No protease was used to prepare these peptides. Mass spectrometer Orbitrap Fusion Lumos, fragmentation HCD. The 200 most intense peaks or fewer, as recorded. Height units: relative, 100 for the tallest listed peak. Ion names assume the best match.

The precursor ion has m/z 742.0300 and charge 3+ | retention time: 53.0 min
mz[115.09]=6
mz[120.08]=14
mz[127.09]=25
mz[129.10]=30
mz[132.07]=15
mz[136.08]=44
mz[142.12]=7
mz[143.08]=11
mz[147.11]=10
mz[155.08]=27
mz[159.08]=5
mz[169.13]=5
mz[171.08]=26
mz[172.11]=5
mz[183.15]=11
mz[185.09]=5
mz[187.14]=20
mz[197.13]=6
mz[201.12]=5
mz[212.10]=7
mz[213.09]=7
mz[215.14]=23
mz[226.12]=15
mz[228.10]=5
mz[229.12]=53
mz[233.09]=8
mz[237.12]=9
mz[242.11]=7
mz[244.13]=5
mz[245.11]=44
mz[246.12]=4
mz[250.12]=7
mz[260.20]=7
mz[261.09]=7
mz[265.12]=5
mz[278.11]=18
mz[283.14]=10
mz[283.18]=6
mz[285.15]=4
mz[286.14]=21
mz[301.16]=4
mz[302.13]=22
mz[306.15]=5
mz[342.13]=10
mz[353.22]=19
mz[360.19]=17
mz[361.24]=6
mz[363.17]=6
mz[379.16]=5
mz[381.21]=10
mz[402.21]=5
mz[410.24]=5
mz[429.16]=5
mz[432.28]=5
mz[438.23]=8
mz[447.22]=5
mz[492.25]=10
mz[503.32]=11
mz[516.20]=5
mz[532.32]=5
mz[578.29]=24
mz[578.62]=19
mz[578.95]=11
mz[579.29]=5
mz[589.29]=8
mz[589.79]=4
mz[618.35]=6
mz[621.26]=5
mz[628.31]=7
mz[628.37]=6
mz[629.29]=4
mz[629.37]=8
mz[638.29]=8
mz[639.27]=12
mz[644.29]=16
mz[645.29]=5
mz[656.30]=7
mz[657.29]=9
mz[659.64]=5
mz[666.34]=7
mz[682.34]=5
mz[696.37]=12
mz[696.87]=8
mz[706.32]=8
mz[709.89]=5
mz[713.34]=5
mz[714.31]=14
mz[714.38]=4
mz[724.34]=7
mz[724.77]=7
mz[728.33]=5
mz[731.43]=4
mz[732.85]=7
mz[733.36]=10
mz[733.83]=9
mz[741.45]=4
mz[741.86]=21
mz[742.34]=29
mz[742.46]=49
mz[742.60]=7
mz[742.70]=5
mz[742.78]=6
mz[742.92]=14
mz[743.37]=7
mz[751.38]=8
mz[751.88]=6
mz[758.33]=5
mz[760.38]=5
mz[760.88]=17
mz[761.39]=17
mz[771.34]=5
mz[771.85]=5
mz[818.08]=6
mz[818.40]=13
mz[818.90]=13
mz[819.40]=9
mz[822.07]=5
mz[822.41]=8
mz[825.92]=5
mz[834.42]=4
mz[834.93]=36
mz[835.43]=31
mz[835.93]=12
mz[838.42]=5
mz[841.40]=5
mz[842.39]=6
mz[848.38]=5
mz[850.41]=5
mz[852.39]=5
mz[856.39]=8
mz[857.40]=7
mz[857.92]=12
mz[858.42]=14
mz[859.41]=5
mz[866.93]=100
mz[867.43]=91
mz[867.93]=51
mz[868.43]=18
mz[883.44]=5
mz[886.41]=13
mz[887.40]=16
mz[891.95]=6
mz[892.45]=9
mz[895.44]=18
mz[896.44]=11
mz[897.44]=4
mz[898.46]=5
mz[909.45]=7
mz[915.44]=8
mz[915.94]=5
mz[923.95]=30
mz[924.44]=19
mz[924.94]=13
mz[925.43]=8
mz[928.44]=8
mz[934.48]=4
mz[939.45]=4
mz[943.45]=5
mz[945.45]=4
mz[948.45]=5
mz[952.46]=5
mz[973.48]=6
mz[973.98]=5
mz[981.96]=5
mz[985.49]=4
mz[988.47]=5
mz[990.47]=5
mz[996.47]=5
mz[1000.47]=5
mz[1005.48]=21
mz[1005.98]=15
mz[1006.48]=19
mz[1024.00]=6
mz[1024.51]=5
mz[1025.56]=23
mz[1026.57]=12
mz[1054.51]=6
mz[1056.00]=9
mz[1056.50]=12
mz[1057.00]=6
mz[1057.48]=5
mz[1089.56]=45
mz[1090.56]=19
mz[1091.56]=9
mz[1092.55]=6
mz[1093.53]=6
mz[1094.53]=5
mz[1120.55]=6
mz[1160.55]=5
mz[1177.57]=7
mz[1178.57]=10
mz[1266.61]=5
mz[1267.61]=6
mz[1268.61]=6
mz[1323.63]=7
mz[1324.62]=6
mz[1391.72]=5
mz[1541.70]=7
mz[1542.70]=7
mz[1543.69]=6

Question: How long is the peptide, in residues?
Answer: It has 20 residues.

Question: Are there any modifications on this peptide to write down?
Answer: Yes. Modification list: oxidation on M13.

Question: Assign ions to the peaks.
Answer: 147.11: y1, 260.20: y2, 361.24: y3, 432.28: y4, 503.32: y5, 618.35: y6, 731.43: y7, 1089.56: y10, 1391.72: y13, 696.37: y13 2+, 760.88: y14 2+, 818.40: y15 2+, 866.93: y16 2+, 923.95: y17 2+, 1005.48: y18 2+, 1056.00: y19 2+, 215.14: b2, 492.25: b4, 129.10: y1-H2O, 301.16: y6-NH3 2+, 1025.56: y10-CH4SO, 834.93: y16-CH4SO 2+, 857.92: y16-H2O 2+, 891.95: y17-CH4SO 2+, 973.48: y18-CH4SO 2+, 996.47: y18-H2O 2+, 1024.00: y19-CH4SO 2+, 197.13: b2-H2O, 360.19: b3-H2O, 187.14: a2, 226.12: int(AAT-H2O), 244.13: int(AAT), 342.13: int(PDE), 379.16: int(TYN), 429.16: int(PDES), 516.20: int(PDESS), 644.29: int(PDESSK), 136.08: imm Y, 645.29: int(PDESSK) isotope, 696.87: y13 2+ isotope, 761.39: y14 2+ isotope, 818.90: y15 2+ isotope, 819.40: y15 2+ 2nd isotope, 835.43: y16-CH4SO 2+ isotope, 835.93: y16-CH4SO 2+ 2nd isotope, 858.42: y16-H2O 2+ isotope, 867.43: y16 2+ isotope, 867.93: y16 2+ 2nd isotope, 868.43: y16 2+ 3rd isotope, 892.45: y17-CH4SO 2+ isotope, 924.44: y17 2+ isotope, 924.94: y17 2+ 2nd isotope, 973.98: y18-CH4SO 2+ isotope, 1005.98: y18 2+ isotope, 1006.48: y18 2+ 2nd isotope, 1024.51: y19-CH4SO 2+ isotope, 1026.57: y10-CH4SO isotope, 1056.50: y19 2+ isotope, 1057.00: y19 2+ 2nd isotope, 1090.56: y10 isotope, 1091.56: y10 2nd isotope, 1092.55: y10 3rd isotope

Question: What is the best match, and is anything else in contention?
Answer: LTYNPDESSKPNM[Oxidation]IDAATLK
Confidence: confident

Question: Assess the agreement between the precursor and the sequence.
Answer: The theoretical m/z is 742.0316, which gives an error of -2.1 ppm.

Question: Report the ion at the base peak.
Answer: Identity of m/z 866.93: y16 2+ - the last 16 residues (PDESSKPNMIDAATLK), charge 2+.

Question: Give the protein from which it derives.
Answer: Fibrinogen gamma chain (FGG, P02679), residues 92 to 111.

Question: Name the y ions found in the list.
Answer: y1, y2, y3, y4, y5, y6, y7, y10, y13, y14, y15, y16, y17, y18 and y19.